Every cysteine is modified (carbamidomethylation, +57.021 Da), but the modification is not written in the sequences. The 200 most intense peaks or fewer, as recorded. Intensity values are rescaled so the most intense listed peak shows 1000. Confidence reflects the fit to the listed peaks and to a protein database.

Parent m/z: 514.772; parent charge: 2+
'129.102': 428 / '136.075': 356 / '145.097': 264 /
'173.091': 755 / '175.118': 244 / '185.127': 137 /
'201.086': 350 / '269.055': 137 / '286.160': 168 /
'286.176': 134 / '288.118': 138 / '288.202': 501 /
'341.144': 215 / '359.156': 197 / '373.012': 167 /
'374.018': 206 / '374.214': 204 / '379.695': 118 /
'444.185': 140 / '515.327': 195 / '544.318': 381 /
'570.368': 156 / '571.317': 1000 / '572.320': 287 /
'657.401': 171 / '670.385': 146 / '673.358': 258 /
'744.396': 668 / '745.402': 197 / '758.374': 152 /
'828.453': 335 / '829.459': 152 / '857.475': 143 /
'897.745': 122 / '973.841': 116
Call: AESAVPADLR [almost certain, 99%]
Chemical formula: C43H73N13O16
Calculated mass: 1027.5298 Da
Explained intensity: 48%
Cleavages seen: 6 of 9
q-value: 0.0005
Order not shown by the fragments: A1-E2, P6-D8
Fragment ions: {"175.118": "y1 +R", "288.202": "y2 +L", "571.317": "y5 +PAD", "286.160": "y5++", "670.385": "y6 +V", "828.453": "y8 +SA", "201.086": "b2 +AE", "288.118": "b3 +S", "359.156": "b4 +A", "341.144": "b4-H2O", "173.091": "a2", "572.320": "y5 isotope", "829.459": "y8 isotope"}

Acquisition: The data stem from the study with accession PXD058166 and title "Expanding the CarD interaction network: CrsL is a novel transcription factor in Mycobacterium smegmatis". The sample was obtained from Mycolicibacterium smegmatis. Protein cleavage by trypsin. Instrument and fragmentation method: Orbitrap Fusion Lumos, HCD.